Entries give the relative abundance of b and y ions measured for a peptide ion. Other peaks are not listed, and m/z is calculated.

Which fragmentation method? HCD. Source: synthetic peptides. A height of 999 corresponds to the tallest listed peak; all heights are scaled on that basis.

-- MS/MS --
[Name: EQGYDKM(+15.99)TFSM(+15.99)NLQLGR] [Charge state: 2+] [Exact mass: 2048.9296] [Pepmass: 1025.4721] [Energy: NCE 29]
mz,intensity,Ion
1572.751,178,y13+
1457.724,181,y12+
1329.629,536,y11+
1182.594,904,y10+
1116.467,132,b9+
1081.546,719,y9+
969.398,173,b8+
960.951,169,y16++
934.477,840,y8+
896.921,792,y15++
847.445,300,y7+
786.879,256,y13++
729.366,569,y12++
721.315,205,b6+
700.410,437,y6+
593.220,320,b5+
586.367,248,y5+
478.193,156,b4+
473.283,594,y4+
345.224,766,y3+
315.130,264,b3+
258.108,322,b2+
232.140,999,y2+
175.119,358,y1+

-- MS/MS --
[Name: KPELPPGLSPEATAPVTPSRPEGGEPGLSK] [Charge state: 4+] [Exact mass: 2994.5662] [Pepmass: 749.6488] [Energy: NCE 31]
mz,intensity,Ion
1388.742,31,b14+
1310.670,53,y13+
1039.032,49,y21++
990.505,32,y20++
970.484,22,y10+
925.984,72,y19++
921.484,51,b28+++
919.525,197,b9+
890.465,115,y18++
873.431,33,y9+
839.942,151,y17++
832.493,93,b8+
804.423,999,y16++
770.409,19,b23+++
755.897,54,y15++
744.389,65,y8+
743.401,46,b15++
719.409,56,b7+
706.362,197,y14++
694.875,38,b14++
693.023,88,y21+++
659.356,52,b13++
630.346,12,y6+
608.832,44,b12++
573.314,39,b11++
560.297,20,y17+++
536.618,114,y16+++
508.792,19,b10++
501.303,145,y5+
468.282,96,b4+
460.266,35,b9++
355.198,26,b3+
234.145,82,y2+
226.155,46,b2+
147.113,57,y1+

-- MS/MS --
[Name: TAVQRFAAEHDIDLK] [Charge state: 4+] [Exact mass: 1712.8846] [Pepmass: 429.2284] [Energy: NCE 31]
mz,intensity,Ion
940.473,18,y8+
869.436,16,y7+
845.463,28,b8+
774.426,28,b7+
771.407,9,y13++
740.394,78,y6+
727.855,16,b13++
721.873,62,y12++
657.844,21,y11++
613.799,16,b11++
603.335,143,y5+
538.286,179,y14+++
514.607,259,y13+++
506.259,41,y9++
488.308,70,y4+
481.584,90,y12+++
470.740,64,y8++
435.222,17,y7++
387.716,7,b7++
375.224,65,y3+
371.193,40,b10+++
370.701,116,y6++
272.160,17,b3+
260.197,999,y2+
173.092,265,b2+
147.113,515,y1+

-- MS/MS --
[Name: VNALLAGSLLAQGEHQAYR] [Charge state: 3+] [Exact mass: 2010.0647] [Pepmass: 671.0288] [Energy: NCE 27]
mz,intensity,Ion
1500.755,8,y14+
1429.718,15,y13+
1372.697,7,y12+
1285.665,11,y11+
1172.581,70,y10+
1059.497,177,y9+
988.460,123,y8+
956.505,84,y18++
952.583,2,b10+
899.484,326,y17++
863.965,315,y16++
860.401,175,y7+
807.423,899,y15++
803.379,26,y6+
750.881,999,y14++
715.363,694,y13++
686.852,108,y12++
674.337,77,y5+
643.336,77,y11++
639.382,7,b7+
586.794,110,y10++
582.361,39,b6+
537.278,50,y4+
530.252,83,y9++
511.324,65,b5+
494.733,19,y8++
430.704,10,y7++
409.219,61,y3+
398.240,207,b4+
338.182,39,y2+
337.672,5,y5++
285.156,702,b3+
214.119,463,b2+
175.119,53,y1+

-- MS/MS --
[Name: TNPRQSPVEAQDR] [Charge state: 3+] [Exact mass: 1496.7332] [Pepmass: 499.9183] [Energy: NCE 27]
mz,intensity,Ion
814.405,62,y7+
717.353,56,y6+
698.850,39,y12++
684.342,82,b6+
641.829,999,y11++
618.284,308,y5+
489.242,159,y4+
440.735,36,b8++
418.204,74,y3+
407.706,79,y7++
391.201,97,b7++
216.098,196,b2+
175.119,55,y1+

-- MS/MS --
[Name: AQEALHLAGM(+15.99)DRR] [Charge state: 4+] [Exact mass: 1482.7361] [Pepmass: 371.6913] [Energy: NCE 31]
mz,intensity,Ion
721.341,33,y6+
650.304,14,y5+
642.828,23,y11++
578.306,117,y10++
577.269,101,b11++
542.788,155,y9++
513.267,10,b5+
486.246,673,y8++
446.238,103,b9++
437.215,11,b12+++
428.887,69,y11+++
417.716,999,y7++
385.873,160,y10+++
362.194,180,y9+++
361.174,570,y6++
331.220,461,y2+
325.656,81,y5++
324.500,955,y8+++
223.627,67,y3++
200.103,269,b2+
175.119,573,y1+
166.114,860,y2++

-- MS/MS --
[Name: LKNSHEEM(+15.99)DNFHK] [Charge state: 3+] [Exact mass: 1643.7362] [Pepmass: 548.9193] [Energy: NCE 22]
mz,intensity,Ion
936.388,33,y7+
807.345,28,y6+
766.333,146,y12++
749.823,195,b12++
702.286,999,y11++
645.264,69,y10++
601.748,29,y9++
580.320,55,b5+
550.737,103,b9++
545.283,53,y4+
533.219,102,y8++
493.224,26,b8++
468.698,28,y7++
419.706,22,b7++
356.229,17,b3+
355.185,60,b6++
242.186,166,b2+
147.113,59,y1+

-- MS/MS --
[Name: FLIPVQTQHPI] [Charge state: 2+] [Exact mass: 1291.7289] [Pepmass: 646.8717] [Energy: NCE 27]
mz,intensity,Ion
1032.584,81,y9+
919.500,999,y8+
822.447,26,y7+
723.378,56,y6+
595.320,26,y5+
516.795,207,y9++
494.272,9,y4+
471.297,5,b4+
460.253,528,y8++
374.244,114,b3+
366.214,30,y3+
261.160,666,b2+
229.155,51,y2+

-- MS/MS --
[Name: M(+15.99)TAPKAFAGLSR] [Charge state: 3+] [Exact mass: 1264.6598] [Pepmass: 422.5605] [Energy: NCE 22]
mz,intensity,Ion
946.547,9,y9+
891.439,11,b9+
849.494,12,y8+
834.418,10,b8+
763.381,35,b7+
721.399,108,y7+
650.362,102,y6+
616.312,51,b6+
559.819,290,y11++
546.281,5,b11++
545.275,17,b5+
509.296,783,y10++
503.294,436,y5+
502.765,8,b10++
473.777,999,y9++
432.257,779,y4+
425.251,96,y8++
417.713,67,b8++
382.194,62,b7++
375.235,127,y3+
361.203,16,y7++
325.685,66,y6++
320.127,72,b3+
308.660,13,b6++
273.141,8,b5++
262.151,181,y2+
252.150,97,y5++
249.090,227,b2+
216.632,67,y4++
188.121,32,y3++
175.119,19,y1+

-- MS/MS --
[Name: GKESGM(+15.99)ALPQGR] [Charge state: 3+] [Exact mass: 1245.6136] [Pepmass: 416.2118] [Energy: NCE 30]
mz,intensity,Ion
790.376,6,b8+
677.292,232,b7+
641.373,26,y6+
606.255,61,b6+
570.336,24,y5+
459.220,22,b5+
457.252,999,y4+
402.198,7,b4+
360.199,51,y3+
339.150,24,b7++
303.631,53,b6++
285.672,5,y5++
232.140,23,y2+
229.130,114,y4++
186.124,24,b2+
175.119,45,y1+

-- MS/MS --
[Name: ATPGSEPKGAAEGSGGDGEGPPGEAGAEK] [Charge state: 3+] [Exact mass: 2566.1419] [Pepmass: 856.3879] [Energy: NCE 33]
mz,intensity,Ion
1799.768,10,y21+
1655.714,13,b19+
1471.630,40,y17+
1469.650,26,b17+
1414.608,20,y16+
1354.623,34,b16+
1327.576,56,y15+
1270.555,39,y14+
1240.580,15,b14+
1213.533,76,y13+
1198.036,180,y27++
1149.510,31,y26++
1120.999,10,y25++
1098.506,211,y12+
1096.527,36,b12+
1077.483,10,y24++
1041.485,103,y11+
1012.961,116,y23++
967.484,26,b11+
964.435,16,y22++
912.442,999,y10+
896.447,43,b10+
856.872,35,b20++
855.421,844,y9+
825.410,9,b9+
758.368,754,y8+
736.318,21,y17++
707.808,10,y16++
664.292,43,y15++
661.315,213,y7+
640.294,70,b7+
635.781,30,y14++
607.270,21,y13++
604.294,75,y6+
549.757,24,y12++
543.241,30,b6+
521.246,26,y11++
475.251,361,y5+
456.725,125,y10++
448.727,21,b10++
428.214,766,y9++
404.214,309,y4+
379.688,92,y8++
347.193,80,y3+
327.166,15,b4+
276.155,113,y2+
270.145,9,b3+
173.092,274,b2+
147.113,101,y1+

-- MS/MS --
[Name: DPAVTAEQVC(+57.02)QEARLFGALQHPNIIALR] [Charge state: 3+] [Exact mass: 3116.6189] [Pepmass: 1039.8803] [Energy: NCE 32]
mz,intensity,Ion
1449.833,15,y13+
1417.758,38,y25++
1368.224,243,y24++
1317.700,97,y23++
1302.764,38,y12+
1282.182,104,y22++
1245.743,13,y11+
1217.660,69,y21++
1174.705,23,y10+
1161.568,12,b21++
1153.631,67,y20++
1104.097,83,y19++
1061.621,55,y9+
1024.082,21,y18++
960.052,22,y17++
933.563,97,y8+
911.447,25,b9+
895.531,57,y16++
860.012,18,y15++
812.378,37,b8+
796.504,316,y7+
778.362,11,b14++
699.451,12,y6+
684.320,65,b7+
651.886,13,y12++
623.375,8,y11++
585.408,14,y5+
555.277,58,b6+
531.314,7,y9++
484.240,129,b5+
472.324,18,y4+
467.285,40,y8++
398.756,10,y7++
383.193,263,b4+
359.240,35,y3+
288.203,12,y2+
284.124,999,b3+
213.087,241,b2+
175.119,94,y1+

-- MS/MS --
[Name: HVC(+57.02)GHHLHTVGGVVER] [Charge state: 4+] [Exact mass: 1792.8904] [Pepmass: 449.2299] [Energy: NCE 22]
mz,intensity,Ion
841.389,13,b7+
745.875,11,b14++
715.410,66,y7+
696.341,80,b13++
646.807,243,b12++
618.296,29,b11++
616.341,999,y6+
602.333,51,y11++
591.246,38,b5+
589.785,43,b10++
559.320,109,y5+
552.951,56,y15+++
540.251,227,b9++
533.804,12,y10++
519.928,14,y14+++
502.298,45,y4+
489.727,191,b8++
464.563,32,b13+++
454.187,9,b4+
431.540,92,b12+++
421.198,12,b7++
412.533,96,b11+++
408.732,15,y8++
403.230,346,y3+
401.891,51,y11+++
393.526,186,b10+++
364.656,27,b6++
360.503,254,b9+++
358.208,53,y7++
326.821,60,b8+++
308.674,26,y6++
304.162,102,y2+
296.126,28,b5++
251.653,26,y4++
237.135,42,b2+
202.119,57,y3++
175.119,42,y1+